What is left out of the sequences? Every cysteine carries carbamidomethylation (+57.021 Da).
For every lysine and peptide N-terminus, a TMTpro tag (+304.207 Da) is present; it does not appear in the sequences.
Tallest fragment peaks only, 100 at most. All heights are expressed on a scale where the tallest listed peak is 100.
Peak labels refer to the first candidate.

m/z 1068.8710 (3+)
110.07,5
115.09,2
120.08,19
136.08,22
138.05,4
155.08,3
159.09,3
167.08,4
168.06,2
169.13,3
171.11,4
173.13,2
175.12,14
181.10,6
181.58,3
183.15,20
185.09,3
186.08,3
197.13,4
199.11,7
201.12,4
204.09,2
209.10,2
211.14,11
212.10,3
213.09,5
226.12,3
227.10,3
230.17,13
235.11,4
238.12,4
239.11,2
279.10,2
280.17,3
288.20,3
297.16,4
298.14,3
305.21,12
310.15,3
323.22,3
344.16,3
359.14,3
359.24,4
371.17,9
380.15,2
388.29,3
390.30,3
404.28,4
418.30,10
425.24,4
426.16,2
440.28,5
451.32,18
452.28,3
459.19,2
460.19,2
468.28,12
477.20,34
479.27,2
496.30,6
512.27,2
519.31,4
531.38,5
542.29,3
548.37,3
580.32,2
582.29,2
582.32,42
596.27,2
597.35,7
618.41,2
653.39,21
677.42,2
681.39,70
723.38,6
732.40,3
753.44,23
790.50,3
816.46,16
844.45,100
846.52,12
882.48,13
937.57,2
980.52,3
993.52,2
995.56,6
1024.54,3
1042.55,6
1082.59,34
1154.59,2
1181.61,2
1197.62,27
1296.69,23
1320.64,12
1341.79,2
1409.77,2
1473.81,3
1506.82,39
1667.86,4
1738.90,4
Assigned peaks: b4 at 844.45, b3 at 681.39, b2 at 582.32, y14 at 1506.82, y10 at 1082.59, internal PTYD at 477.20, y11 at 1197.62, y12 at 1296.69, y7 at 753.44, immonium Y at 136.08, a3 at 653.39, internal PI-CO at 183.15, immonium F at 120.08, a4 at 816.46, y1 at 175.12, y8 at 882.48, b8 at 1320.64, b1 at 468.28, intact tag at 305.21, internal PI at 211.14, internal CPI at 371.17, y5 at 597.35, internal PT at 199.11, y9 at 995.56, internal PT-H2O at 181.10, b6 at 1042.55, y4 at 496.30, immonium H at 110.07, a1 at 440.28, y3 at 359.24, internal PT-CO at 171.11, internal PIVD at 425.24, internal SI at 201.12, internal THA at 310.15, b6-H2O at 1024.54, y2 at 288.20, internal HA at 209.10, internal YD at 279.10, y13 at 1409.77, internal SI-CO at 173.13, internal TYD at 380.15, y4-NH3 at 479.27, y5-NH3 at 580.32, internal YDF at 426.16, internal PIVDS at 512.27, internal TH at 239.11
First choice: YNVYPTYDFACPIVDSIEGVTHALR
Chance of being right: 99%
Competing matches: none
Modified residues: only the fixed ones
Calculated monoisotopic mass: 3203.5922 Da
Error: -0.3 ppm
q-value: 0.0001
Protein: Bifunctional glutamate/proline--tRNA ligase (Eprs1, Q8CGC7)
Protein's organism: Mus musculus
Measured neutral mass: 3203.591 Da
Stretches of unproven order: P5-T6, Y7-D8, F9-C11, G19-V20

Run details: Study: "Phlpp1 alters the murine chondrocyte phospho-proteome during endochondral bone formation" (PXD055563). The biological source of the sample is Mus musculus. Sample details: material: chondrocytes; extract: total protein (unenriched); fraction: 08. Cleavage enzyme: trypsin. The data come from Orbitrap Fusion Lumos.